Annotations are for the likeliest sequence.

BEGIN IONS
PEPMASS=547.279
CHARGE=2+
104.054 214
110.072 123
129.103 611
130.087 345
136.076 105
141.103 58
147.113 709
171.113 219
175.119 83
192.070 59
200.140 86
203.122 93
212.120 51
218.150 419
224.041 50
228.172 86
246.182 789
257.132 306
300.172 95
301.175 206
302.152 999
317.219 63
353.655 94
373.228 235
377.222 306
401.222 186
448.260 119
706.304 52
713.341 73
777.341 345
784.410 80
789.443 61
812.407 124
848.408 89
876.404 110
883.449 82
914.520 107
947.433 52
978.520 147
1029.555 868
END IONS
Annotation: y1+ +K (147.113) | y2+ +A (218.150) | y3+ +V (317.219) | y9+ (978.520) | b6+ (706.304) | b6++ (353.655) | b7+ +A (777.341) | b8+ +V (876.404) | b9+ +A (947.433) | y1-H2O+ (129.103) | y1-NH3+ (130.087) | y2-H2O+ (200.140) | y6-NH3++ (301.175) | y9-CH4SO+ (914.520) | b7-CH4SO+ (713.341) | b8-CH4SO+ (812.407) | b9-CH4SO+ (883.449) | a8+ (848.408) | int VMA (302.152) | int VMAV (401.222) | immonium M (104.054)
Candidate: DRGM(+15.99)VMAVAK (possible, 55%); alternatively DRGMVM(+15.99)AVAK (possible, 40%)
The fragments leave the site open.

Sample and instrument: The sample comes from Bacillus subtilis subsp. subtilis str. 168. Recorded for this sample: strain: 168. Digestion enzyme: trypsin. Spectra were acquired on Q Exactive.